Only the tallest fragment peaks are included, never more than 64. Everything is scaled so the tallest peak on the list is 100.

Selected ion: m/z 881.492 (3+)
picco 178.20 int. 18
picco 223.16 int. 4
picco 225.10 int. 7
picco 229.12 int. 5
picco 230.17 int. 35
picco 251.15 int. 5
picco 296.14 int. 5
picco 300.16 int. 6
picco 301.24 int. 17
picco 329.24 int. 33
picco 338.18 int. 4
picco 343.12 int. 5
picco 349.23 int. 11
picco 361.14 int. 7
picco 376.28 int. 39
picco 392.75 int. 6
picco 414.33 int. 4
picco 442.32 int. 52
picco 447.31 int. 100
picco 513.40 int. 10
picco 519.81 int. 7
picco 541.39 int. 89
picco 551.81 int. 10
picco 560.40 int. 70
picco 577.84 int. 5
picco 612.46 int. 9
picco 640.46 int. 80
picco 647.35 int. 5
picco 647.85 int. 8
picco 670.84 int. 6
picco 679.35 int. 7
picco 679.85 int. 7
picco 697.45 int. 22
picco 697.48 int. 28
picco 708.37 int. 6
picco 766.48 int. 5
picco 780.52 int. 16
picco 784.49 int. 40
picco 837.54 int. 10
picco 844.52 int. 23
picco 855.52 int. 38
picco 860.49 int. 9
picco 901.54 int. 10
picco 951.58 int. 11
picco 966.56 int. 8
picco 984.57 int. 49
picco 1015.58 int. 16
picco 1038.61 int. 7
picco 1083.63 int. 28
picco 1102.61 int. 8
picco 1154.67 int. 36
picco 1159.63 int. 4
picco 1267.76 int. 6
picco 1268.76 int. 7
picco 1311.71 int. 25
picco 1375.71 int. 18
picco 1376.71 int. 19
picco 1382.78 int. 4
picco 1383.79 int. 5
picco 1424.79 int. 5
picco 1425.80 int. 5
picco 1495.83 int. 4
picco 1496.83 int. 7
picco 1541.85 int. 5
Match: (tmt)-VLVVGM(ox)GNSGTDIAVEASHLAK(tmt) (0.99)
Elemental formula: C109[13C]8H198N28[15N]2O36S; Calculated mass: 2641.4515 Da; Intensity explained: 92%; From protein: Flavin-containing monooxygenase 1 (Fmo1, P50285); Location: 187-208; Species: Mus musculus
Fragment assignments:
223.16  int. HL-CO
225.10  int. SH
229.12  int. DI
230.17  whole tag
251.15  int. HL
296.14  int. ASH
300.16  int. DIA
301.24  a1
329.24  b1
338.18  int. SHL
349.23  y4++
361.14  int. SGTD
376.28  y1
392.75  y5++
414.33  a2
442.32  b2
447.31  y2
513.40  a3
541.39  b3
560.40  y3
577.84  y9++
612.46  a4
640.46  b4
697.45  y4
697.48  b5
766.48  y5-H2O
780.52  b6-CH4SO
784.49  y5
837.54  b7-CH4SO
844.52  b6
855.52  y6
901.54  b7
951.58  b8-CH4SO
966.56  y7-H2O
984.57  y7
1015.58  b8
1038.61  b9-CH4SO
1083.63  y8
1102.61  b9
1154.67  y9
1159.63  b10
1267.76  y10
1268.76  y10 isotope
1311.71  b12-CH4SO
1375.71  b12
1376.71  b12 isotope
1382.78  y11
1383.79  y11 isotope
1424.79  b13-CH4SO
1425.80  b13-CH4SO isotope
1495.83  b14-CH4SO
1496.83  b14-CH4SO isotope

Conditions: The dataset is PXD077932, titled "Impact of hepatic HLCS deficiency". Biological source: Mus musculus. Sample conditions: run type: fraction series; material: liver; genotype: Hlcs floxed; time: 24 h fasted; tmt mix: eGFP-injected control and iCre-injected Hlcs liver knockout; fraction: 8. The proteins had been digested by trypsin. Tandem mass spectra were obtained on Orbitrap Fusion Lumos by means of HCD fragmentation.